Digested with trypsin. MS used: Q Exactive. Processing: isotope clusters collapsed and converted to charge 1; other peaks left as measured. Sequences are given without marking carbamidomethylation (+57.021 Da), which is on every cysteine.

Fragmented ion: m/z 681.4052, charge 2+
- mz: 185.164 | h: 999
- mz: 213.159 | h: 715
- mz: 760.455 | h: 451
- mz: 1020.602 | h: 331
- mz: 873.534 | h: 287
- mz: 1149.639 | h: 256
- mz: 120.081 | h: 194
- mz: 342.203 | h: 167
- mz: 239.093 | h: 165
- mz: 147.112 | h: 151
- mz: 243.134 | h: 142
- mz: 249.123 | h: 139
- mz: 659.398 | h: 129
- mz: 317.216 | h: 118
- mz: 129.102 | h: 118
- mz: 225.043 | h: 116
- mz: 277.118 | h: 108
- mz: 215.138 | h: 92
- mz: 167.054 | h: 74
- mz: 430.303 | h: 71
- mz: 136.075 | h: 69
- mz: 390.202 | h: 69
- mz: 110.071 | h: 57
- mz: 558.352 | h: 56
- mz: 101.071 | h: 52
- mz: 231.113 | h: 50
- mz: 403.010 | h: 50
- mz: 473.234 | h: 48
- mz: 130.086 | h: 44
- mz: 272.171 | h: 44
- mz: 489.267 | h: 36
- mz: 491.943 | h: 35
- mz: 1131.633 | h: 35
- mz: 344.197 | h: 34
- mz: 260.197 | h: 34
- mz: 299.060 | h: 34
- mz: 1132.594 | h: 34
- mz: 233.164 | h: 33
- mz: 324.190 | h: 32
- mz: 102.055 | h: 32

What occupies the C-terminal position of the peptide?
Lysine, symbol K.

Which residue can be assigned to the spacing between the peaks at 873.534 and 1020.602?
The gap comes to 147.068. The residue that fits is phenylalanine (F), residue mass 147.068.

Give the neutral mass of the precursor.
With 1.00728 as the proton mass, (m/z − 1.00728) × 2 = 1360.796 Da.

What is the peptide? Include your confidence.
VLEFLTTQLGLK [very high]

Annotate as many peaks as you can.
a2	185.164
b2	213.159
y7	760.455
y9	1020.602
y8	873.534
y10	1149.639
imm F	120.081
b3	342.203
y1	147.112
internal LE	243.134
internal EF-CO	249.123
y6	659.398
y3	317.216
y1-H2O	129.102
internal EF	277.118
internal LT	215.138
y4	430.303
internal LEF	390.202
y5	558.352
imm Q	101.071
y1-NH3	130.086
b4	489.267
y10-H2O	1131.633
y2	260.197
b3-H2O	324.190
imm E	102.055

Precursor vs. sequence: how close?
Compared with the calculated m/z (681.4056), the error amounts to -0.6 ppm.